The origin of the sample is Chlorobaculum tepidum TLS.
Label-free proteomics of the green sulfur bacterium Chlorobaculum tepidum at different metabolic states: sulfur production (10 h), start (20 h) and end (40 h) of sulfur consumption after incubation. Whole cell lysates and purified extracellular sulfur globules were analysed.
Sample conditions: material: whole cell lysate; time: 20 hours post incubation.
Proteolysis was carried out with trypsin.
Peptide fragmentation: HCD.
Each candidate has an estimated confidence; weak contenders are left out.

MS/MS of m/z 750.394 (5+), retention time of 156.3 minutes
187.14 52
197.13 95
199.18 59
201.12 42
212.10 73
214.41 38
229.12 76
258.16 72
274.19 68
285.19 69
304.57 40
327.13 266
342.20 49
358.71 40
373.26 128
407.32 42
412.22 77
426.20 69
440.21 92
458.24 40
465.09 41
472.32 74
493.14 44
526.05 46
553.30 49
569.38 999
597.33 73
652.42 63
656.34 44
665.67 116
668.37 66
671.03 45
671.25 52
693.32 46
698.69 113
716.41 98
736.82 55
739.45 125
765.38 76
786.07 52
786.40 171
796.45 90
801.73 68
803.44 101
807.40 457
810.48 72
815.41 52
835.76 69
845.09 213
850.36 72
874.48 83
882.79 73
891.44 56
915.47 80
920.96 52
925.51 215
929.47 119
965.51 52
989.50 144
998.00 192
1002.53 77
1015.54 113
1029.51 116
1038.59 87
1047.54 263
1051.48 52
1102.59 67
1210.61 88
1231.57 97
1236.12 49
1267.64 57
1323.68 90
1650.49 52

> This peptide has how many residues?
34 amino acid residues.

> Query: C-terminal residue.
Arginine (R)

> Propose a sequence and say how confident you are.
* TRPELAM[Oxidation]VDSDKGITNLHVPNDIIIDASM[Oxidation]PVVVR: 0.99

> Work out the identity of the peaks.
274.19 (y2); 373.26 (y3); 472.32 (y4); 569.38 (y5); 285.19 (y5++); 716.41 (y6); 358.71 (y6++); 803.44 (y7); 874.48 (y8); 989.50 (y9); 1102.59 (y10); 258.16 (b2); 597.33 (b5); 668.37 (b6); 815.41 (b7); 1029.51 (b9); 1231.57 (b11); 765.38 (b14++); 929.47 (b17++); 998.00 (b18++); 665.67 (b18+++); 1047.54 (b19++); 698.69 (b19+++); 1210.61 (b22++); 807.40 (b22+++); 845.09 (b23+++); 1323.68 (b24++); 882.79 (b24+++); 652.42 (y6-CH4SO); 739.45 (y7-CH4SO); 810.48 (y8-CH4SO); 925.51 (y9-CH4SO); 1038.59 (y10-CH4SO); 965.51 (b9-CH4SO); 920.96 (b17-NH3++); 197.13 (int(VP)); 201.12 (int(DI-CO)); 212.10 (int(PN)); 229.12 (int(DI)); 327.13 (int(PND)); 342.20 (int(DII)); 426.20 (int(VPND)); 440.21 (int(PNDI)); 553.30 (int(PNDII))

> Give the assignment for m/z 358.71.
The peak at m/z 358.71 is y6++: the last 6 residues (MPVVVR), charge 2+.

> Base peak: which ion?
m/z 569.38 is due to y5, that is, the last 5 residues (PVVVR), charge 1+.

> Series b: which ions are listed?
b2, b5, b6, b7, b9, b11, b14, b17, b18, b19, b22, b23 and b24.

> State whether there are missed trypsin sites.
missed=1; after K12.